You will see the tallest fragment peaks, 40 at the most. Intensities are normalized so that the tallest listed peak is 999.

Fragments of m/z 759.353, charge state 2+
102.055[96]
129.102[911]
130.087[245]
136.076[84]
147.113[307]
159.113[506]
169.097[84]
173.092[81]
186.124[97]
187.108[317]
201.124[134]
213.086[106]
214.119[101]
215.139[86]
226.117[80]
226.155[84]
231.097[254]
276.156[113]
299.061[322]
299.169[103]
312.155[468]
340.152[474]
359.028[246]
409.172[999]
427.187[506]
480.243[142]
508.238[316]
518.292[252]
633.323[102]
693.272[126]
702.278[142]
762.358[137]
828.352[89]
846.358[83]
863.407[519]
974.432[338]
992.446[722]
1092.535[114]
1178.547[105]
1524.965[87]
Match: [-17.0265]-QDISVETEDNKEK
Conf.: 99%
Mods: cyclisation to pyroglutamate on the N-terminus; Share of listed intensity explained: 79%; Bonds covered: 9 of 12
Explained peaks: 147.113 is y1; 276.156 is y2; 518.292 is y4; 633.323 is y5; 762.358 is y6; 863.407 is y7; 992.446 is y8; 1178.547 is y10; 340.152 is b3; 427.187 is b4; 129.102 is y1-H2O; 130.087 is y1-NH3; 974.432 is y8-H2O; 409.172 is b4-H2O; 508.238 is b5-H2O; 312.155 is a3; 159.113 is int SV-CO; 169.097 is int SV-H2O; 187.108 is int SV; 201.124 is int IS; 213.086 is int ET-H2O; 231.097 is int ET; 102.055 is imm. E

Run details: Origin (species): Homo sapiens. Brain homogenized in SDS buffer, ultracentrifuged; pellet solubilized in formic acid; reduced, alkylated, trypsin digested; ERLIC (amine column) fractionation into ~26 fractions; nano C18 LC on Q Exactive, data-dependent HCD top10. Recorded for this sample: run type: fraction series; material: post-mortem brain tissue; clinical group: dementia; fraction: ERLIC fraction 18. Peptide fragmentation: HCD.